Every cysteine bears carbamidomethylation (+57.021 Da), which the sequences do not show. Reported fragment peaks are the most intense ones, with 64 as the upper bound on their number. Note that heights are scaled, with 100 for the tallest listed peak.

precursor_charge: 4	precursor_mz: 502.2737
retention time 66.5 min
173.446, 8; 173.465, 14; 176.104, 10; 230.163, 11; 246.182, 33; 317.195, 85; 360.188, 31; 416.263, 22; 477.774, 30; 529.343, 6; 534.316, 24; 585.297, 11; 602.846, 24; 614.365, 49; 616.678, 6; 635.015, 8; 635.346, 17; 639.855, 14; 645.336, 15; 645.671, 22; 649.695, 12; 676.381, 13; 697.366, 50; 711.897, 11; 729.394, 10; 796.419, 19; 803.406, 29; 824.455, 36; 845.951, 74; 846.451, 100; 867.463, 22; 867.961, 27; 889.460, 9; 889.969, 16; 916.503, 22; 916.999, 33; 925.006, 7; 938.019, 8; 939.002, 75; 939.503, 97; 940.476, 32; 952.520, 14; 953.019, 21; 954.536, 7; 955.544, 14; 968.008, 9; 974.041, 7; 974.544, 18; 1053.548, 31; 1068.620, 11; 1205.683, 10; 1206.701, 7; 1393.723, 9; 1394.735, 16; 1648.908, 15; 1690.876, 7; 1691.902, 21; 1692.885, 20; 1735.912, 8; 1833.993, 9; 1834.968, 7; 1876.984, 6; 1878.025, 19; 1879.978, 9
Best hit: SASPQPAFHLKPDTPVSVK 99%
PTMs: none; Formula: C91H144N24O27; Monoisotopic mass: 2005.0633 Da; Error: +1.2 ppm; Share of listed intensity explained: 73%; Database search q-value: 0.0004; From protein: Protocadherin 9 (Pcdh9, F8VPK8); Residues: 941-959; Species: Mus musculus; Observed mass: 2005.066 Da
Fragment annotation: 846.451 = c_16(2+)+i | 939.503 = c_18(2+)+i | 317.195 = z_3 | 939.002 = c_18(2+) | 845.951 = c_16(2+) | 697.366 = c_13(2+) | 614.365 = z_6 | 824.455 = z_15(2+) | 246.182 = y_2 | 916.999 = z_17(2+)+i | 360.188 = c_4 | 1053.548 = c_10 | 477.774 = z_9(2+) | 803.406 = c_8 | 534.316 = z_10(2+) | 602.846 = z_11(2+) | 416.263 = z_4 | 916.503 = z_17(2+) | 796.419 = c_15(2+) | 635.346 = z_18(3+)+i | 889.969 = c_17(2+)+i | 1648.908 = z_15+H | 955.544 = z_9+H | 639.855 = c_12(2+) | 676.381 = z_12(2+) | 711.897 = z_13(2+) | 230.163 = z_2 | 585.297 = c_6 | 729.394 = z_7 | 176.104 = c_2 | 889.460 = c_17(2+) | 1393.723 = c_13 | 635.015 = z_18(3+) | 954.536 = z_9 | 1876.984 = c_18

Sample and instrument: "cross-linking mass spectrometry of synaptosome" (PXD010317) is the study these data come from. Sample species: Mus musculus. Cross-linking mass spectrometry with the MS-cleavable cross-linker DSSO was used to map protein-protein interactions and complex architecture in synaptosome and microsome fractions from mouse hippocampus and cerebellum. Each preparation was fractionated by strong cation exchange and the later, higher-charged fractions were analysed by LC-MS. The digesting enzyme was trypsin. MS2 spectra: ETD, acquired on LTQ Orbitrap Elite.